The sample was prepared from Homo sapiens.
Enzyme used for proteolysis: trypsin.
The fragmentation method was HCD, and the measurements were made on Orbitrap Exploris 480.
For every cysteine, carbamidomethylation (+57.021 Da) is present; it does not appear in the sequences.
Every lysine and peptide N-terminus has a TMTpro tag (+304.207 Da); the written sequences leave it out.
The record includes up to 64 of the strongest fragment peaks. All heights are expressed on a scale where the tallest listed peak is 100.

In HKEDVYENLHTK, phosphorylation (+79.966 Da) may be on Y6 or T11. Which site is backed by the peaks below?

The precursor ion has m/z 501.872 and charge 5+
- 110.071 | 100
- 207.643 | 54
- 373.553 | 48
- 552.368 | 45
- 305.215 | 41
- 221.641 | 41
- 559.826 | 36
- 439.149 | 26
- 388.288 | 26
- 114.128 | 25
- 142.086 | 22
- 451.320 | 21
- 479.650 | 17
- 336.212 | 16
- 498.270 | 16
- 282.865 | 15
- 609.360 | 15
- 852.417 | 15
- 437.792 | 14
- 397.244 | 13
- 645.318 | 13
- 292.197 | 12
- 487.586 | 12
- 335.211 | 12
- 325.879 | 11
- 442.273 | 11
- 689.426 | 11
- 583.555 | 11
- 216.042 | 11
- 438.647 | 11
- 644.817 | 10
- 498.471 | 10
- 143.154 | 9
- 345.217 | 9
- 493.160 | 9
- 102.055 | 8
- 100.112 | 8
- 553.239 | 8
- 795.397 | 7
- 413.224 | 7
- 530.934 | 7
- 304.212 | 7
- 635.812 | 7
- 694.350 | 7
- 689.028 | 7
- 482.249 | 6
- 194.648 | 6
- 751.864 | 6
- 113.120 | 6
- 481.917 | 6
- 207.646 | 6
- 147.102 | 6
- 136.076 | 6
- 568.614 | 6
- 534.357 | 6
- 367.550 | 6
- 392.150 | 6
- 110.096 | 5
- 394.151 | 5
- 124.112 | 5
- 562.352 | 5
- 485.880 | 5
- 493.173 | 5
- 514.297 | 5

The signal assigned to b(6) 3+ at 487.586, y(2) at 552.368 and b(8) 2+ at 852.417 is compatible with Y6 and not with T11. Site assignment: Y6 (HKEDVY(+79.97)ENLHTK).

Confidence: 99%
Assignments:
  110.071 H immonium
  373.553 b(4) 3+
  552.368 y(2)
  305.215 cleaved tag
  221.641 b(1) 2+
  559.826 b(4) 2+
  451.320 y(1)
  336.212 y(3)-H2O 2+
  498.270 parent-H2O 5+
  609.360 b(5) 2+
  852.417 b(8) 2+
  437.792 b(2) 2+
  645.318 y(7) 2+ 13C
  292.197 b(2) 3+
  487.586 b(6) 3+
  335.211 b(3) 3+
  442.273 b(1)
  689.426 y(3)
  216.042 Y(ph) immonium
  644.817 y(7) 2+
  498.471 parent-NH3 5+
  345.217 y(3) 2+
  102.055 E immonium
  795.397 b(7) 2+
  635.812 y(7)-H2O 2+
  694.350 y(8) 2+
  751.864 y(9) 2+
  136.076 Y immonium
  568.614 b(8) 3+
  534.357 y(2)-H2O
  562.352 int KE
  514.297 y(6)-H2O 2+